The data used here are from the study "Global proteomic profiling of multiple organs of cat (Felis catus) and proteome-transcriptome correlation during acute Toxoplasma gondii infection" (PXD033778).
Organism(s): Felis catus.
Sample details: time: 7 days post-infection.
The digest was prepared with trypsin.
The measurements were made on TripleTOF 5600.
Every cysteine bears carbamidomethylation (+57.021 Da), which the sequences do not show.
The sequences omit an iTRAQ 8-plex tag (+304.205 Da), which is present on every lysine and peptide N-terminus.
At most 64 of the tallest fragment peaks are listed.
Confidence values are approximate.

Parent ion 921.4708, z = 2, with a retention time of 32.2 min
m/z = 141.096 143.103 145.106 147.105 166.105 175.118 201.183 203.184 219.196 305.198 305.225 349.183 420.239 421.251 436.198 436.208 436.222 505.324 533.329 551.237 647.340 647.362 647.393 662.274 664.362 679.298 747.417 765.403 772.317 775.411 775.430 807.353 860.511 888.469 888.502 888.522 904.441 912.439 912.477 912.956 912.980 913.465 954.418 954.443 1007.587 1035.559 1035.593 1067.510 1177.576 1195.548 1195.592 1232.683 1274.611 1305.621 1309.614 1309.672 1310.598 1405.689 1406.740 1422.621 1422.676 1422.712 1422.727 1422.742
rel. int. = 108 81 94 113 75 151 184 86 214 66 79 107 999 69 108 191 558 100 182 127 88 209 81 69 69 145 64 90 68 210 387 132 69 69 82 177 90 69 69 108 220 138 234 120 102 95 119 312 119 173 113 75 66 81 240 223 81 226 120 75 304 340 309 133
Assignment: DLNQLFQQDSSSR
Confidence in the match: 0.99
Mods: only the fixed ones
Precursor error: +2.6 ppm
Intensity explained: 52%
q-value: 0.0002
Protein match: ELKS/RAB6-interacting/CAST family member 1 (ERC1, A0ABI7XQU5)
Location: 241-253
Protein's organism: Felis catus
Residues the ladder does not order: none
Peak annotations: 420.239: b_1; 775.430: b_4; 1422.712: y_12; 1067.510: y_9; 1309.614: y_11; 954.418: y_8; 1405.689: y_12-NH3; 647.362: b_3; 436.208: y_4; 533.329: b_2; 175.118: y_1; 679.298: y_6; 913.465: precursor-NH3 2+ iso1; 807.353: y_7; 551.237: y_5; 1406.740: b_9; 1177.576: y_10-H2O; 1035.593: b_6; 1195.592: y_10; 912.956: precursor-NH3 2+; 349.183: y_3; 1007.587: a_6; 505.324: a_2; 888.502: b_5; 662.274: y_6-NH3; 860.511: a_5; 912.477: precursor-H2O 2+